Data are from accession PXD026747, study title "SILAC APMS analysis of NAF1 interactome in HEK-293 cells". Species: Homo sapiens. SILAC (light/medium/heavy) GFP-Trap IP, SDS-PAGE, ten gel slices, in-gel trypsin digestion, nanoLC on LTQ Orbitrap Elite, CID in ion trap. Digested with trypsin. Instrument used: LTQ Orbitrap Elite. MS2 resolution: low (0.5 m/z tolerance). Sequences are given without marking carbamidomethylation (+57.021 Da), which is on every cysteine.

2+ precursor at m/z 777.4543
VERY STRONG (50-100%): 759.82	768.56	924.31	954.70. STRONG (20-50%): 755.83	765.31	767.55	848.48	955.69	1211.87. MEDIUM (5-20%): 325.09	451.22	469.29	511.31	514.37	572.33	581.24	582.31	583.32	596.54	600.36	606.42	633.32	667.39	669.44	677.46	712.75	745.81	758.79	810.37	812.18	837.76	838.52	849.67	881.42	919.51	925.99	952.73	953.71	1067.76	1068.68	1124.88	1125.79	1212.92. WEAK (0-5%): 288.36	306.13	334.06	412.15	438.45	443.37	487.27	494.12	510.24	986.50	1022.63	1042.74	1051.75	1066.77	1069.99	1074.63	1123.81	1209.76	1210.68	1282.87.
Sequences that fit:
1) EAAASGLPLMVIIHK[+4.0251] (99%)
Modified residues: a SILAC label on K15
Molecular formula: C70H116[2H]4N18O19S
Matched intensity: 46%
Bond coverage: 9 of 14
Source protein: Thioredoxin domain-containing protein 12 (TXNDC12, O95881)
Position in protein: 49-63
Organism: Homo sapiens
Precursor neutral mass: 1552.894 Da
Stretches of unproven order: E1-A2, P8-L9, M10-V11, H14-K15
Explained peaks: y2 (288.36) | b4-H2O (325.09) | b5-H2O (412.15) | b6-H2O (469.29) | b6 (487.27) | y4 (514.37) | a7 (572.33) | b7-H2O (582.31) | y5-NH3 (596.54) | b7 (600.36) | y11^2 (606.42) | a8 (669.44) | y13^2 (677.46) | prec-H2O^2 (768.56) | b9 (810.37) | y8 (954.70) | y8+i (955.69) | b11-H2O (1022.63) | y9 (1067.76) | y10 (1124.88) | y10+i (1125.79) | y11 (1211.87) | y11+i (1212.92) | y12 (1282.87)